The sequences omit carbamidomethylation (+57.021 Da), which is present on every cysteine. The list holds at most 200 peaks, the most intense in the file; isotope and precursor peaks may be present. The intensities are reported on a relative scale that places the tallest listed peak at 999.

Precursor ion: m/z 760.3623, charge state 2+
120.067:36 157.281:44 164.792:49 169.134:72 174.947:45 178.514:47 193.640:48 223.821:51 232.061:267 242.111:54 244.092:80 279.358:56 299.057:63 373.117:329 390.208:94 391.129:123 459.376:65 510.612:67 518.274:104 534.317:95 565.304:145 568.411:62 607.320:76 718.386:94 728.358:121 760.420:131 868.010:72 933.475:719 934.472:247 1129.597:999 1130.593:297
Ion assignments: 390.208 is y3 +TNR | 518.274 is y4 +Q | 718.386 is y6 +SL | 933.475 is y8 +SQ | 1129.597 is y10 +PV | 565.304 is y10++ | 244.092 is b2 +EN | 391.129 is b3 +M(ox) | 373.117 is b3-H2O | 934.472 is y8 M+1 | 1130.593 is y10 M+1
Best match: ENM(ox)PVSQSLQTNR, probability 99%
Molecular formula: C60H102N20O24S | Calculated mass: 1518.7097 Da | Bonds covered: 6 of 12 | Order not shown by the fragments: E1-N2, P4-V5, S6-Q7, S8-L9, T11-R13

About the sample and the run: Sample origin: Homo sapiens. The method of fragmentation was HCD.